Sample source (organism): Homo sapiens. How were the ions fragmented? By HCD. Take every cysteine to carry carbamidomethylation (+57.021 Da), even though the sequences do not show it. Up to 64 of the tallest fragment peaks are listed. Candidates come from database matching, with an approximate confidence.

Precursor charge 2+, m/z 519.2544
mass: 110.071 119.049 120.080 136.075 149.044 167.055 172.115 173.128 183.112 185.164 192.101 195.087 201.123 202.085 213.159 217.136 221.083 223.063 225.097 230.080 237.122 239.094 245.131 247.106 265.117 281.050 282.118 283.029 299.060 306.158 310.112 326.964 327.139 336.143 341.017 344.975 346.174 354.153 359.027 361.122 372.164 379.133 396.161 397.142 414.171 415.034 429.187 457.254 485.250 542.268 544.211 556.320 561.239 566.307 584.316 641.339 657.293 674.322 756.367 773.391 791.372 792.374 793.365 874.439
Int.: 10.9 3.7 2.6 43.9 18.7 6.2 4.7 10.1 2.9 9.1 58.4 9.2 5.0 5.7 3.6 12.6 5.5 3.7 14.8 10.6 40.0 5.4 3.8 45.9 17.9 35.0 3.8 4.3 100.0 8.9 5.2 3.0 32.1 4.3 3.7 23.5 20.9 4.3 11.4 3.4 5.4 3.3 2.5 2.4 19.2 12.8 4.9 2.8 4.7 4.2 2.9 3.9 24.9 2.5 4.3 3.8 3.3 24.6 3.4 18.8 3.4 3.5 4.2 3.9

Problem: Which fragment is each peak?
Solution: 327.139 y3 +HGN, 414.171 y4 +S, 561.239 y5 +F, 674.322 y6 +L, 773.391 y7 +V, 874.439 y8 +T, 265.117 b2 +YT, 310.112 y3-NH3, 396.161 y4-H2O, 397.142 y4-NH3, 544.211 y5-NH3, 657.293 y6-NH3, 756.367 y7-NH3, 247.106 b2-H2O, 346.174 b3-H2O, 237.122 a2, 173.128 TV-CO internal, 183.112 TV-H2O internal, 185.164 VL-CO internal, 195.087 HG internal, 201.123 TV internal, 213.159 VL internal, 225.097 SH internal, 282.118 SHG internal, 354.153 FSH-H2O internal, 372.164 FSH internal, 429.187 FSHG internal, 485.250 LFSH internal, 110.071 immonium H, 120.080 immonium F, 136.075 immonium Y

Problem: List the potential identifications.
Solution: YTVLFSHGN
Assignment confidence: 99%
Other candidates: nothing close

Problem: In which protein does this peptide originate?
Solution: Alpha/beta hydrolase domain-containing protein 17A (ABHD17A, Q96GS6), residues 112 to 120.

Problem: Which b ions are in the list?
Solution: b2.

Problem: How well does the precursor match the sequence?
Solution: From the calculated m/z, 519.2562, an error of -3.4 ppm follows.

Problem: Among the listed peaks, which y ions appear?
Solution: y3, y4, y5, y6, y7 and y8.